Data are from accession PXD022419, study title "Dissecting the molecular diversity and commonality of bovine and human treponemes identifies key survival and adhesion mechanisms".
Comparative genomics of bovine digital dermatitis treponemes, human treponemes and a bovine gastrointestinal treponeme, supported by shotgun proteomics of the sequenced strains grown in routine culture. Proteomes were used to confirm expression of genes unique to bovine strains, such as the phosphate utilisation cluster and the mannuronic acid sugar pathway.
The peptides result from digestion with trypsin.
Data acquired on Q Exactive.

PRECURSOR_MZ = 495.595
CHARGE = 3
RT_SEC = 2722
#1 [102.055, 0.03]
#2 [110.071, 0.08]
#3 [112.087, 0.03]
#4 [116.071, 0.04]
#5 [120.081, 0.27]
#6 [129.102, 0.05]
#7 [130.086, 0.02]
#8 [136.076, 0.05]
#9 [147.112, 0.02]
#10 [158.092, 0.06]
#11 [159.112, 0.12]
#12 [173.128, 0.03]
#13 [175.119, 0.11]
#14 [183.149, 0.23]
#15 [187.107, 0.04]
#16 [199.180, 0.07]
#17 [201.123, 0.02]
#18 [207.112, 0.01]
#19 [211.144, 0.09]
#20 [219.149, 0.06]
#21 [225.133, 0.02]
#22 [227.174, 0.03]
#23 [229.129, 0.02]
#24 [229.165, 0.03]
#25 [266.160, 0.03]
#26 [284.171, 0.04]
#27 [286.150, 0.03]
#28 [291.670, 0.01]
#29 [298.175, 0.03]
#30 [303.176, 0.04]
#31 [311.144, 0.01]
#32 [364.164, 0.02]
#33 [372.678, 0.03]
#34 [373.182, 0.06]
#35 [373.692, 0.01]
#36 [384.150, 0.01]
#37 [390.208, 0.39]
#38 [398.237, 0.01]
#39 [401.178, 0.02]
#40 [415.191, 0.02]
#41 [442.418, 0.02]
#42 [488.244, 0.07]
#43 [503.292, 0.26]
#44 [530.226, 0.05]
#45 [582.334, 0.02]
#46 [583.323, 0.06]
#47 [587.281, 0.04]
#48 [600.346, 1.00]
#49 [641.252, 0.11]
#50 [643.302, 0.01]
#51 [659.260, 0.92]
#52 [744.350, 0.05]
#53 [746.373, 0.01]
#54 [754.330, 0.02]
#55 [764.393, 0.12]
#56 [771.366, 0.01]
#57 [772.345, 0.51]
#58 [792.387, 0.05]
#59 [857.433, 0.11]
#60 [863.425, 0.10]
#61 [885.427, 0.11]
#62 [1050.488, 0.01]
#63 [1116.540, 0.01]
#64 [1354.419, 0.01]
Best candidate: EEREDLIPLSGAR 99%
Modifications: none; Formula: C62H105N19O23; Calculated monoisotopic mass: 1483.7631 Da; Explained intensity: 75%; Backbone bonds with an ion: 8 of 12; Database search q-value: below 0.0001; Source protein: OmpA-like domain-containing protein (HMPREF9195_00885, A0AA87NSX2)
Assignments: 175.119 (y1), 303.176 (y3), 390.208 (y4), 503.292 (y5), 600.346 (y6), 415.191 (b3), 659.260 (b5), 772.345 (b6), 885.427 (b7), 158.092 (y1-NH3), 229.129 (y2-NH3), 286.150 (y3-NH3), 373.182 (y4-NH3), 582.334 (y6-H2O), 583.323 (y6-NH3), 291.670 (y6-H2O++), 641.252 (b5-H2O), 754.330 (b6-H2O), 102.055 (a1), 744.350 (a6), 857.433 (a7), 173.128 (internal LS-CO), 183.149 (internal IP-CO), 199.180 (internal LI-CO), 201.123 (internal LS), 211.144 (internal IP), 227.174 (internal LI), 298.175 (internal PLS), 401.178 (internal RED), 112.087 (R-NH3 immonium)